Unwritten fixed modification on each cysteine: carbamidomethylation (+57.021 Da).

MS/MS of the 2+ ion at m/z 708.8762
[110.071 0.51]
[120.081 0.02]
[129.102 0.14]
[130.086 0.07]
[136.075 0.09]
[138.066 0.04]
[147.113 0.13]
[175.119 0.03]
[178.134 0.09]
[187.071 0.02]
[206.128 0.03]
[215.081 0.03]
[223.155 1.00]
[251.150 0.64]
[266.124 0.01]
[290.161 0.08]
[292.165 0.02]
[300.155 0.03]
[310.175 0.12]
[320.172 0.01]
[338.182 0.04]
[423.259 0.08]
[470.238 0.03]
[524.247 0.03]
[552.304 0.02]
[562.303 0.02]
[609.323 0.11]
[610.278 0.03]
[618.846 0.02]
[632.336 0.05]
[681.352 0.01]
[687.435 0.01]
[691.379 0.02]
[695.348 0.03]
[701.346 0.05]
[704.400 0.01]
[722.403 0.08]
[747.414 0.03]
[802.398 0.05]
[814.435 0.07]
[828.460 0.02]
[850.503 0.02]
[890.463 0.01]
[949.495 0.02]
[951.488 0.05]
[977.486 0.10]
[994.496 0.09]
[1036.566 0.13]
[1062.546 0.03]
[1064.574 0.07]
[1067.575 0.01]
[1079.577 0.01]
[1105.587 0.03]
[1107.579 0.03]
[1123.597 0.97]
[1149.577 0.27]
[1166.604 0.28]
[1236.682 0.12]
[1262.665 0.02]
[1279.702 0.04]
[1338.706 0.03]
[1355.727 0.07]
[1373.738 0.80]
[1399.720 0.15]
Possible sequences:
#1 HISGEK[Carbamyl]LGELYK (confidence 0.90)
Mods: carbamylation on K6
Monoisotopic mass: 1415.7409 Da
Precursor error: -2.1 ppm
Matched intensity: 54%
Organism: Mus musculus
Residues whose order the peaks leave open: G4-E5
Assigned peaks:
[110.071 0.51] "immonium H"
[120.081 0.02] "?"
[129.102 0.14] "y1-18"
[130.086 0.07] "y1-17"
[136.075 0.09] "immonium Y"
[138.066 0.04] "?"
[147.113 0.13] "y1"
[175.119 0.03] "?"
[178.134 0.09] "?"
[187.071 0.02] "internal-GE"
[206.128 0.03] "?"
[215.081 0.03] "?"
[223.155 1.00] "a2"
[251.150 0.64] "b2"
[266.124 0.01] "?"
[290.161 0.08] "?"
[292.165 0.02] "y2-18"
[300.155 0.03] "internal-LGE"
[310.175 0.12] "y2"
[320.172 0.01] "b3-18"
[338.182 0.04] "b3"
[423.259 0.08] "y3"
[470.238 0.03] "?"
[524.247 0.03] "b5"
[552.304 0.02] "y4"
[562.303 0.02] "?"
[609.323 0.11] "y5"
[610.278 0.03] "?"
[618.846 0.02] "?"
[632.336 0.05] "?"
[681.352 0.01] "?"
[687.435 0.01] "?"
[691.379 0.02] "?"
[695.348 0.03] "b6"
[701.346 0.05] "?"
[704.400 0.01] "y6-18"
[722.403 0.08] "y6"
[747.414 0.03] "?"
[802.398 0.05] "?"
[814.435 0.07] "?"
[828.460 0.02] "?"
[850.503 0.02] "?"
[890.463 0.01] "?"
[949.495 0.02] "?"
[951.488 0.05] "?"
[977.486 0.10] "?"
[994.496 0.09] "b9"
[1036.566 0.13] "?"
[1062.546 0.03] "y9-17"
[1064.574 0.07] "?"
[1067.575 0.01] "?"
[1079.577 0.01] "y9"
[1105.587 0.03] "?"
[1107.579 0.03] "b10"
[1123.597 0.97] "?"
[1149.577 0.27] "y10-17"
[1166.604 0.28] "y10"
[1236.682 0.12] "?"
[1262.665 0.02] "y11-17"
[1279.702 0.04] "y11"
[1338.706 0.03] "?"
[1355.727 0.07] "?"
[1373.738 0.80] "?"
[1399.720 0.15] "?"

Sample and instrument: Biological source: Mus musculus. Experimental condition: genotype: PABPN1 knockdown (shRNA); extract: acetyl-lysine peptide enrichment. Digestion enzyme: trypsin. Instrument | Q Exactive.